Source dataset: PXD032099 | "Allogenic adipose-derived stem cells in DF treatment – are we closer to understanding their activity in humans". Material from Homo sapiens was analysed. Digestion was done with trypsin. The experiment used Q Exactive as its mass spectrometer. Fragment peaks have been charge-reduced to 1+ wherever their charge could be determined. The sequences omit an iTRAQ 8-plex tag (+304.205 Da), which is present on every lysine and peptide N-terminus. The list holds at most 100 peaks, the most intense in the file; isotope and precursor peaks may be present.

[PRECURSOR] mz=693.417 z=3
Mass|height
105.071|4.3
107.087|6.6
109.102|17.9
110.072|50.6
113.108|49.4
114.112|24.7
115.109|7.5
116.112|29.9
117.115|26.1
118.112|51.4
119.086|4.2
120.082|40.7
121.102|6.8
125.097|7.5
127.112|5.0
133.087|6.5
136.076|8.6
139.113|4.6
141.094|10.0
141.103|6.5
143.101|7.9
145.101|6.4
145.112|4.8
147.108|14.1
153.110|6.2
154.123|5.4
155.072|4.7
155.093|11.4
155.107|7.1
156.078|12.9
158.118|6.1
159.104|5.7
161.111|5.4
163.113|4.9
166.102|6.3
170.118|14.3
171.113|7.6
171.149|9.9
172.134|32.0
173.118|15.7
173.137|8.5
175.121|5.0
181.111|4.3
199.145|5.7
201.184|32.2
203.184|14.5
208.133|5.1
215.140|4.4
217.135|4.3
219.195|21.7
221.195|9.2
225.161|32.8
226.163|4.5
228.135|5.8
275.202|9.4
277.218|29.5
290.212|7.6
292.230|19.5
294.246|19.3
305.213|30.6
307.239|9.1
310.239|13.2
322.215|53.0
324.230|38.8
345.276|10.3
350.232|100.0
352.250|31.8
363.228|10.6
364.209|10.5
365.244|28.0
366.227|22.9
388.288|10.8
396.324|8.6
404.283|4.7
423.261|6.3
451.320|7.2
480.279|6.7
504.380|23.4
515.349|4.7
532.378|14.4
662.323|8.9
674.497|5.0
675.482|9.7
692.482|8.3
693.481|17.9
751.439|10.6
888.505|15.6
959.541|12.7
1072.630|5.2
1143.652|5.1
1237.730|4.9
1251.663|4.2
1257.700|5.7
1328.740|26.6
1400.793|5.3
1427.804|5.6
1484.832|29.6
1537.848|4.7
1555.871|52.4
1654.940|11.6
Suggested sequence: AQAEALALQASLRK
Confidence in the match: highly likely, 90%
Mods: only the fixed ones
Chemical formula: C77[13C]14H160N26[15N]2O26
Monoisotopic mass: 2077.2469 Da
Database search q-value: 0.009
Source protein: Transforming acidic coiled-coil-containing protein 3 (TACC3, Q9Y6A5)
Location: 789-802
Protein's organism: Homo sapiens
Order not shown by the fragments: A1-L6, Q9-R13
Fragment assignments:
mz,ion
451.32,y1+
888.51,b6+
959.54,b7+
1072.63,b8+
305.21,cleaved tag
113.11,tag reporter
114.11,tag reporter
115.11,tag reporter
116.11,tag reporter
117.12,tag reporter
118.11,tag reporter
121.10,tag reporter